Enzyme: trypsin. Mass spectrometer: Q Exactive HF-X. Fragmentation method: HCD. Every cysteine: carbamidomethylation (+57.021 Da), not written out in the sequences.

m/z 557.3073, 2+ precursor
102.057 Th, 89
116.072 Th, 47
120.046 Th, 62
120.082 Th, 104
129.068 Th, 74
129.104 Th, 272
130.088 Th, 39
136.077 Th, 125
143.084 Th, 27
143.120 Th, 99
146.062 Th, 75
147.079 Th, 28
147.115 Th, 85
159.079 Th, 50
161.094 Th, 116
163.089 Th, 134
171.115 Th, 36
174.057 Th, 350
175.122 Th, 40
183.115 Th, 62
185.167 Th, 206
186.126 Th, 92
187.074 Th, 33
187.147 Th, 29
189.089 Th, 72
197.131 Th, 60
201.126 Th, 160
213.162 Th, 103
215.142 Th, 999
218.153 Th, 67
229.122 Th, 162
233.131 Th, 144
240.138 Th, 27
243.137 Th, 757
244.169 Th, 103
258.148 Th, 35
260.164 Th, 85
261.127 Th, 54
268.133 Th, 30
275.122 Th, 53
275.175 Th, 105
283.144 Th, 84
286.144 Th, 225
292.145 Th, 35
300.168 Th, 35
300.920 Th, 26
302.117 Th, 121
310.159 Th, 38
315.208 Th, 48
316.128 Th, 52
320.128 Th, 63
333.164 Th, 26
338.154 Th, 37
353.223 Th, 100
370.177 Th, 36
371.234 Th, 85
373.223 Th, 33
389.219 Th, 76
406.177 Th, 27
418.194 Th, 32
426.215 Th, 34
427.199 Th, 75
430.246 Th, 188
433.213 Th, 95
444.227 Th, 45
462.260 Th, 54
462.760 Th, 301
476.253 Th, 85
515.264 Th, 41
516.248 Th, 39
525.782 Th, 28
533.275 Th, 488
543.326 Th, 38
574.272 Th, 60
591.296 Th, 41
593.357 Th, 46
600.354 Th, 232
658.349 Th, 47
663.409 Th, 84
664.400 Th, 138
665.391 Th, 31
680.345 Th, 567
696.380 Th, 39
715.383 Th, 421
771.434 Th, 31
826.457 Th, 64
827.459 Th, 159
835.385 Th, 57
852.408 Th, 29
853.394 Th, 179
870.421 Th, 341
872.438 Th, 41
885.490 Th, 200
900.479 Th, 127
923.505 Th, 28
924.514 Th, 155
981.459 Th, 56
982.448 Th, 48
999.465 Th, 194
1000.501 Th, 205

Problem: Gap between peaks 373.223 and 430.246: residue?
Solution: The separation is 57.023, consistent with glycine (G) at residue mass 57.021.

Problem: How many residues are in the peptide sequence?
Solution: The peptide is 11 residues long.

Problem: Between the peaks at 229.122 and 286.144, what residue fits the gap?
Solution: The two peaks differ by 57.022; this matches glycine (G), residue mass 57.021.

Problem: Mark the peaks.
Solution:
y1 +R 175.122
y3 +PT 373.223
y4 +G 430.246
y6 +GL 600.354
y7 +D 715.383
y9 +GI 885.490
b2 +LD 229.122
b3 +G 286.144
b3-H2O 268.133
a2 201.126
a3 258.148

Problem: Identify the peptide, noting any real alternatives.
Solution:
* LDGIDGLGPTR (prob. 99%)
Probable second peptide in the scan: IVEIDVEAPK, charge 2, m/z 556.82; its peaks: y1 147.115, b2 213.162, y2 244.169, y3 315.208, y6 658.349, y7 771.434, y8 900.479